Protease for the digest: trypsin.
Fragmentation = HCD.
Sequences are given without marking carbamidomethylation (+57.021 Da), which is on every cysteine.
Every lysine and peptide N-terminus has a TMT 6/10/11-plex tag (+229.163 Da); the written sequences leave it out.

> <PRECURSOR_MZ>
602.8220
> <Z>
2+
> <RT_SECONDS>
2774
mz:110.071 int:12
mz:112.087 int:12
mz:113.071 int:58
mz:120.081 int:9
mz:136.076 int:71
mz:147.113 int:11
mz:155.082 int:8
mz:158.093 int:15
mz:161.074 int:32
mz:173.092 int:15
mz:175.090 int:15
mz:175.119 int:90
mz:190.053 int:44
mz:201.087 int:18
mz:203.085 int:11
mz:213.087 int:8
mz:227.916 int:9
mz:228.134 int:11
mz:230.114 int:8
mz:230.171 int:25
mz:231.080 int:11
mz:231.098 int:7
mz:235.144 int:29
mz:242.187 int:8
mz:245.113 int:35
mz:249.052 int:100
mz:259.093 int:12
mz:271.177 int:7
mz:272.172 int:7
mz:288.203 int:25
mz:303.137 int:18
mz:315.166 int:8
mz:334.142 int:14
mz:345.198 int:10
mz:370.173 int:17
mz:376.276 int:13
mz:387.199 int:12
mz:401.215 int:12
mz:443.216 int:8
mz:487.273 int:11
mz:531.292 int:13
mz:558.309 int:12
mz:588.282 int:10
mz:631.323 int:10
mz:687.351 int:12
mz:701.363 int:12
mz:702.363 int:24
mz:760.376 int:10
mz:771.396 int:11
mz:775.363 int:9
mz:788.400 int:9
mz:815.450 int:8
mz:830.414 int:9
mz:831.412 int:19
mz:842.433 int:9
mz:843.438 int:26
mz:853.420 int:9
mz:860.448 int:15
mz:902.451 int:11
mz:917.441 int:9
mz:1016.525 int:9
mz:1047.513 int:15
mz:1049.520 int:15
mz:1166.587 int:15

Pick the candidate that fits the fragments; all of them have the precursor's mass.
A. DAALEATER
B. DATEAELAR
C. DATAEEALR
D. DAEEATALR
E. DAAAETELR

The answer is E.

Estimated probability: 98%
Fragment matches:
ion	m/z
y1	175.119
y2	288.203
y8	860.448
b1	345.198
b3	487.273
b4	558.309
b5	687.351
b6	788.400
b7	917.441
y1-NH3	158.093
y2-NH3	271.177
y5-H2O^2	315.166
y7-H2O	771.396
y8-H2O	842.433
immonium R-NH3	112.087
intact tag	230.171